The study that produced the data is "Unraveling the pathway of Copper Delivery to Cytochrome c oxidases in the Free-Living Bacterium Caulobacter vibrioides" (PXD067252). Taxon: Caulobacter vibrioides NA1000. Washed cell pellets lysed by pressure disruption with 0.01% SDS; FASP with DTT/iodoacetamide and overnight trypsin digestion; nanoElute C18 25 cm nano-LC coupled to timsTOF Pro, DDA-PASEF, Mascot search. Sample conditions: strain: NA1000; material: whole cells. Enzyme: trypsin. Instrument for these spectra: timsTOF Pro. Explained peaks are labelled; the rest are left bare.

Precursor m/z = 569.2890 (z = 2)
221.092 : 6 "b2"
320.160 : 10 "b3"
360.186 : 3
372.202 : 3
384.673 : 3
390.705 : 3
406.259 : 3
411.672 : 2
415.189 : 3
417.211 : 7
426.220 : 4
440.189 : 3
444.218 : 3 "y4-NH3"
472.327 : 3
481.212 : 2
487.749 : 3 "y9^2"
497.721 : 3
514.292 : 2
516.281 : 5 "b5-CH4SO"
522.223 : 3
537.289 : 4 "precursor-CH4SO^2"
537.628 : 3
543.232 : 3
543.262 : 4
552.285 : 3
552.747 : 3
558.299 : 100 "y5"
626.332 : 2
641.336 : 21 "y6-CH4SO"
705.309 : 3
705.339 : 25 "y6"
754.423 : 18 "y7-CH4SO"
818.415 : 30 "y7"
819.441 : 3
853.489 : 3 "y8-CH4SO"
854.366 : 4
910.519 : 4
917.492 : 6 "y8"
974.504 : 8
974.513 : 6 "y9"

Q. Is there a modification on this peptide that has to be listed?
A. Yes: oxidation on M5.

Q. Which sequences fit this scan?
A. YGVLM(+15.99)PNTAR
P(correct): 99%

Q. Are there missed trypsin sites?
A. No.

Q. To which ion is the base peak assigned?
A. Peak m/z 558.299 -> y5: the last 5 residues (PNTAR), charge 1+.

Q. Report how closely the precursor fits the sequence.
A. Expected m/z 569.2897; deviation -1.2 ppm.